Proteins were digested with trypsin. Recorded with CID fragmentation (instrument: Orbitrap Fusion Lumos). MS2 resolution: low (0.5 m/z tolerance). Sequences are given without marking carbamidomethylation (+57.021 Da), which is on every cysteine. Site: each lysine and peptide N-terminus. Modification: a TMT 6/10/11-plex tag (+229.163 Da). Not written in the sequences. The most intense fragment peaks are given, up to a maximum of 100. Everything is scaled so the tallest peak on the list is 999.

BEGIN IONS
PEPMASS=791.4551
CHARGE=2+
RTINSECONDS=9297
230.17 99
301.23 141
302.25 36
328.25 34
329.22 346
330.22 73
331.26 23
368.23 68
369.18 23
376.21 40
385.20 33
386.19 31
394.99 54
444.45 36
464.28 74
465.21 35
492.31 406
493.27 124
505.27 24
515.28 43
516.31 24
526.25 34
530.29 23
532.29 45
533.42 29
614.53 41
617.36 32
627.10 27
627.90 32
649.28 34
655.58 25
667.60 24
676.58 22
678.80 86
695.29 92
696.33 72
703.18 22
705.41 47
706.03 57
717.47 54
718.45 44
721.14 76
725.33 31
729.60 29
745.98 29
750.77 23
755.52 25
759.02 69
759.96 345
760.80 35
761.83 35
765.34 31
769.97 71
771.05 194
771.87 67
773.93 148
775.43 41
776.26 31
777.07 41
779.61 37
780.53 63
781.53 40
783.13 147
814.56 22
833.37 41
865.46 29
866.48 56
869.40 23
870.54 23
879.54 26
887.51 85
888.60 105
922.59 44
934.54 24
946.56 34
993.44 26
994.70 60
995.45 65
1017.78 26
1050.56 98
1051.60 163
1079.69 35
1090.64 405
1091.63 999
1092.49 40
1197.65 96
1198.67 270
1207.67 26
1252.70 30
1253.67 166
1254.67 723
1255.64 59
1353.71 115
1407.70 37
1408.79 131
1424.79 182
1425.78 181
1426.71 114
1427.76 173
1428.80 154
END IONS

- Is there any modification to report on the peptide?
  No reportable modification.

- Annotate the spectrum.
  301.23 [a1], 329.22 [b1], 368.23 [y3-NH3], 369.18 [y3-NH3 13C], 385.20 [y3], 464.28 [a2], 492.31 [b2], 493.27 [b2 13C], 515.28 [y4-NH3], 532.29 [y4], 695.29 [y5], 717.47 [b4], 865.46 [y7], 870.54 [b6-NH3], 887.51 [b6], 1050.56 [b7], 1090.64 [y9], 1197.65 [b8], 1253.67 [y10], 1407.70 [b10]

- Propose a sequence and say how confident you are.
  VYPQAVYFPIR, 99%

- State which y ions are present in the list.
  y3, y4, y5, y7, y9 and y10.

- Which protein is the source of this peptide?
  Transformation/transcription domain-associated protein (TRRAP, Q9Y4A5), residues 3260 to 3270.

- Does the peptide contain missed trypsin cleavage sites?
  No missed sites.

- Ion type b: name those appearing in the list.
  b1, b2, b4, b6, b7, b8 and b10.